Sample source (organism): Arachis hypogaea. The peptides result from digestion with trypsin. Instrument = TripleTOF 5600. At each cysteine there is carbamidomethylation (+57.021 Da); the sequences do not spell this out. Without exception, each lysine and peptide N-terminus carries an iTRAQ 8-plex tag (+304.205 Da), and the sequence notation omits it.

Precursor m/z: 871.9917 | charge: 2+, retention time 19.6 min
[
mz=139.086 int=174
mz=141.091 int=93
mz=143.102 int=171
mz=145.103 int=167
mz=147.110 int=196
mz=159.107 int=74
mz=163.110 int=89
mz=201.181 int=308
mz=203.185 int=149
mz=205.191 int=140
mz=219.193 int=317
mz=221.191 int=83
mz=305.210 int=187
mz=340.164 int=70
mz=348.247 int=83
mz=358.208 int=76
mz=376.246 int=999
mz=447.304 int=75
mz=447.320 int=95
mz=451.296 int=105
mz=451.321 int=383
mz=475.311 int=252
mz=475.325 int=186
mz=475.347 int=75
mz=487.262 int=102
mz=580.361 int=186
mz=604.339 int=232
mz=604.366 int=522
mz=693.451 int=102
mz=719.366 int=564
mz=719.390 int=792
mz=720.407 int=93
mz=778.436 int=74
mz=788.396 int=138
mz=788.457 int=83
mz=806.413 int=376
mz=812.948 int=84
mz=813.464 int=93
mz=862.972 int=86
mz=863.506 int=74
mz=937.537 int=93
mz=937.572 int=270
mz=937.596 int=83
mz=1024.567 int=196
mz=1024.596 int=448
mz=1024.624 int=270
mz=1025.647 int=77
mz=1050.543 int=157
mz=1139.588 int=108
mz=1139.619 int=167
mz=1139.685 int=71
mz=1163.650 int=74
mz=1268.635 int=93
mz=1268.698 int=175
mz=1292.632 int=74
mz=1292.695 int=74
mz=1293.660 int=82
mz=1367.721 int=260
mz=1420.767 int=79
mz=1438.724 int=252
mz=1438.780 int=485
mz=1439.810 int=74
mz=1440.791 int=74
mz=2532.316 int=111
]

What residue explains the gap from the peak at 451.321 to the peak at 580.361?
Gap of 129.040 observed, consistent with residue mass 129.043 for glutamate (E).

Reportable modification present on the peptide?
Yes, the peptide has deamidation on N4.

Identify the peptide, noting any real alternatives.
1. AVEN(deam)SPFLEK	very strong, 99%

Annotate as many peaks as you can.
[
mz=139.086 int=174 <unknown>
mz=141.091 int=93 <unknown>
mz=143.102 int=171 <unknown>
mz=145.103 int=167 <unknown>
mz=147.110 int=196 <unknown>
mz=159.107 int=74 <unknown>
mz=163.110 int=89 <unknown>
mz=201.181 int=308 <unknown>
mz=203.185 int=149 <unknown>
mz=205.191 int=140 <unknown>
mz=219.193 int=317 <unknown>
mz=221.191 int=83 <unknown>
mz=305.210 int=187 <unknown>
mz=340.164 int=70 <unknown>
mz=348.247 int=83 <unknown>
mz=358.208 int=76 <unknown>
mz=376.246 int=999 <b1+>
mz=447.304 int=75 <unknown>
mz=447.320 int=95 <a2+>
mz=451.296 int=105 <unknown>
mz=451.321 int=383 <y1+>
mz=475.311 int=252 <unknown>
mz=475.325 int=186 <b2+>
mz=475.347 int=75 <unknown>
mz=487.262 int=102 <unknown>
mz=580.361 int=186 <y2+>
mz=604.339 int=232 <unknown>
mz=604.366 int=522 <b3+>
mz=693.451 int=102 <y3+>
mz=719.366 int=564 <unknown>
mz=719.390 int=792 <b4+>
mz=720.407 int=93 <unknown>
mz=778.436 int=74 <unknown>
mz=788.396 int=138 <b5-H2O+>
mz=788.457 int=83 <unknown>
mz=806.413 int=376 <b5+>
mz=812.948 int=84 <unknown>
mz=813.464 int=93 <unknown>
mz=862.972 int=86 <prec-H2O++>
mz=863.506 int=74 <unknown>
mz=937.537 int=93 <unknown>
mz=937.572 int=270 <y5+>
mz=937.596 int=83 <unknown>
mz=1024.567 int=196 <unknown>
mz=1024.596 int=448 <y6+>
mz=1024.624 int=270 <unknown>
mz=1025.647 int=77 <unknown>
mz=1050.543 int=157 <b7+>
mz=1139.588 int=108 <unknown>
mz=1139.619 int=167 <y7+>
mz=1139.685 int=71 <unknown>
mz=1163.650 int=74 <unknown>
mz=1268.635 int=93 <unknown>
mz=1268.698 int=175 <unknown>
mz=1292.632 int=74 <unknown>
mz=1292.695 int=74 <unknown>
mz=1293.660 int=82 <unknown>
mz=1367.721 int=260 <y9+>
mz=1420.767 int=79 <unknown>
mz=1438.724 int=252 <unknown>
mz=1438.780 int=485 <unknown>
mz=1439.810 int=74 <unknown>
mz=1440.791 int=74 <unknown>
mz=2532.316 int=111 <unknown>
]

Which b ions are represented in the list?
b1, b2, b3, b4, b5 and b7.

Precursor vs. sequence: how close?
Referenced to the computed m/z of 871.9929, the error is -1.3 ppm.

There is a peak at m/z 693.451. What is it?
m/z 693.451 is due to y3+, that is, the last 3 residues (LEK), charge 1+.

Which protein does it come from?
Histidine kinase/HSP90-like ATPase domain-containing protein (Ahy_A07g031110, A0A445C2X2), residues 472 to 481; it is shared, with other genes numbering 3.